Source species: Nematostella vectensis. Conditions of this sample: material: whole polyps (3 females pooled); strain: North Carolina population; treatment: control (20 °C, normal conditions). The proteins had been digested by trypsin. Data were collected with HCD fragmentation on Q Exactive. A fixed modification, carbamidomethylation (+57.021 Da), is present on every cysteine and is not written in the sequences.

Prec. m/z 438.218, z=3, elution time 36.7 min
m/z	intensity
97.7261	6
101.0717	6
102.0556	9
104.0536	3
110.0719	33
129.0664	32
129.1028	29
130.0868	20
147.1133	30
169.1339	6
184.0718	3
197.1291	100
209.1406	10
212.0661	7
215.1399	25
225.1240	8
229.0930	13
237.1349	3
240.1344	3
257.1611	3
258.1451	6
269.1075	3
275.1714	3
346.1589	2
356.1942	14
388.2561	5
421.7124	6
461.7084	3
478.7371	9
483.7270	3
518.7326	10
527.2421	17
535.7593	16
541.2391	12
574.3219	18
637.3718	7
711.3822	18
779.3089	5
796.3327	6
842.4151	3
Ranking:
  EINNMHGELQK, probability 99%
Modifications: none
Share of listed intensity explained: 60%
Backbone bonds with an ion: 9 of 10
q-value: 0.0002
Neutral mass: 1311.632 Da
Peak identities: Imm-Q 101.0717; a1 102.0556; Imm-M 104.0536; Imm-H 110.0719; y1-H2O 129.1028; y1-NH3 130.0868; y1 147.1133; a2 215.1399; b2-H2O 225.1240; internal NN 229.0930; y2-H2O 257.1611; y2-NH3 258.1451; internal MH 269.1075; y2 275.1714; y6 2+ 356.1942; y3 388.2561; y7 2+ 421.7124; y8 2+ 478.7371; y9-NH3 2+ 527.2421; y9 2+ 535.7593; y5 574.3219; y6 711.3822; b7-NH3 779.3089; b7 796.3327; y7 842.4151